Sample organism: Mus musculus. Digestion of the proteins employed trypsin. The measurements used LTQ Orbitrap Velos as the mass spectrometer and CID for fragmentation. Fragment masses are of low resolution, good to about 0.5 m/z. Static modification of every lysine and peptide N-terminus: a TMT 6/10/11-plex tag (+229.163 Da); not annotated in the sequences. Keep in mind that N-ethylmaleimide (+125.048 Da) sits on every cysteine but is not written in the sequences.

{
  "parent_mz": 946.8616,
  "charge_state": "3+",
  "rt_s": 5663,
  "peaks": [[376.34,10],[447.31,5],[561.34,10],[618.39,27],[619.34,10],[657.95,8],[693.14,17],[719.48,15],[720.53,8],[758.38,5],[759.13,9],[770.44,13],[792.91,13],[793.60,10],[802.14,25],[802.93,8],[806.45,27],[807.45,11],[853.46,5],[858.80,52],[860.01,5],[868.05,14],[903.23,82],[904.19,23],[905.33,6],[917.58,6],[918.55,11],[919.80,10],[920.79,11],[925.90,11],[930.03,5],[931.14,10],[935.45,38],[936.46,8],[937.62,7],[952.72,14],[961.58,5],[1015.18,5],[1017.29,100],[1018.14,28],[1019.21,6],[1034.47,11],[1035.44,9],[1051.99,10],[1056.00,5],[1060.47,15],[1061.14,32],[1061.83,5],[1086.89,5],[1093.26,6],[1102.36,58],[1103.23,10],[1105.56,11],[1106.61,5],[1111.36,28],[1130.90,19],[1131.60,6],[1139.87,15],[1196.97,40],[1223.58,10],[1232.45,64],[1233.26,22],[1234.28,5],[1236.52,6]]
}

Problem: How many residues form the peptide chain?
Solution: Residues: 20.

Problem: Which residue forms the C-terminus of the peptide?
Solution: K, lysine.

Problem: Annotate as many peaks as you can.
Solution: 376.34 [y(1)] | 447.31 [y(2)] | 561.34 [y(3)] | 618.39 [y(4)] | 719.48 [y(5)] | 806.45 [y(6)] | 935.45 [y(7)] | 1034.47 [y(8)] | 1105.56 [y(9)] | 1236.52 [y(10)] | 693.14 [b(8) 2+] | 758.38 [b(9) 2+] | 802.14 [b(10) 2+] | 903.23 [b(12) 2+] | 952.72 [b(13) 2+] | 1017.29 [b(14) 2+] | 1060.47 [b(15) 2+] | 1111.36 [b(16) 2+] | 1139.87 [b(17) 2+] | 1196.97 [b(18) 2+] | 1232.45 [b(19) 2+] | 917.58 [y(7)-H2O] | 918.55 [y(7)-NH3] | 792.91 [b(10)-H2O 2+] | 1102.36 [b(16)-H2O 2+] | 619.34 [y(4) isotope] | 720.53 [y(5) isotope] | 807.45 [y(6) isotope] | 936.46 [y(7) isotope] | 1035.44 [y(8) isotope] | 1106.61 [y(9) isotope]

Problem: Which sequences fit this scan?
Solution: KELLELEAMSMAVESTGNAK (secure)

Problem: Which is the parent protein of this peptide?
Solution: Major vault protein (Mvp, Q9EQK5), residues 704 to 723.

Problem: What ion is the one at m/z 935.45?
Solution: Assignment for m/z 935.45: y(7), i.e. the last 7 residues (ESTGNAK), charge 1+.

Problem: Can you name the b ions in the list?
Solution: b8, b9, b10, b12, b13, b14, b15, b16, b17, b18 and b19.

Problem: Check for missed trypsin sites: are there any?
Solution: n = 1; after K1.